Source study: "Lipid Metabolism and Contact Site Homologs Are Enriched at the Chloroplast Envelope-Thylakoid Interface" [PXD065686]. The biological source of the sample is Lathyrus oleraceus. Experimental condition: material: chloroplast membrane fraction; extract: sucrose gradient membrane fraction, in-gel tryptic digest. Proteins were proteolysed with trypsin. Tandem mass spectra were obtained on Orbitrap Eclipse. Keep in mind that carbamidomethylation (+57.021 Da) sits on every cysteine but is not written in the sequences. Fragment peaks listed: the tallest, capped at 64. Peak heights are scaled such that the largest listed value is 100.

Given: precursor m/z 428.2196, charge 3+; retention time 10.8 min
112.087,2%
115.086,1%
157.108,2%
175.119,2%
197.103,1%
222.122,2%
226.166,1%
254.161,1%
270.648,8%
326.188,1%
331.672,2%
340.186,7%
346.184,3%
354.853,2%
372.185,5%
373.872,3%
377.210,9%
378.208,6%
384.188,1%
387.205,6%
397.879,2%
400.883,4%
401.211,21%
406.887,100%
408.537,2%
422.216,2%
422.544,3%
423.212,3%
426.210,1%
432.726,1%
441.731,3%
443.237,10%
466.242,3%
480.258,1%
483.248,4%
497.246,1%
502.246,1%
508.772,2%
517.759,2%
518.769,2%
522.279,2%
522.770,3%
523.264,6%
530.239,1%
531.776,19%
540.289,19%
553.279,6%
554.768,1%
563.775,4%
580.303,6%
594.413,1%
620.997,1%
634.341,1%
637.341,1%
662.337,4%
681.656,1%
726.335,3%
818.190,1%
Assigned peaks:
y1	175.119
y4	346.184
y5	443.237
y5++	222.122
y6	540.289
y6++	270.648
y8++	377.210
y9++	441.731
y11++	563.775
b2	254.161
b4	530.239
b6++	372.185
b11++	554.768
y1-H2O	157.108
y5-NH3	426.210
y6-NH3	523.264
y7-NH3++	340.186
y9-H2O++	432.726
y11-CH4SO++	531.776
b4-CH4SO	466.242
b6-NH3	726.335
a2	226.166
a4	502.246
precursor-CH4SO+++	406.887
precursor-H2O+++	422.216
precursor-NH3+++	422.544
immonium R-NH3	112.087
Sequences that fit: {"RPM[+15.9949]EGRPPGGGR": 0.99}
Chemical formula: C51H87N21O16S | Calculated monoisotopic mass: 1281.6360 Da | Mass error: +0.7 ppm | Intensity explained: 70% | Bonds covered: 8 of 11 | Protein's organism: Pisum sativum | Measured neutral mass: 1281.637 Da | Order not shown by the fragments: G5-R6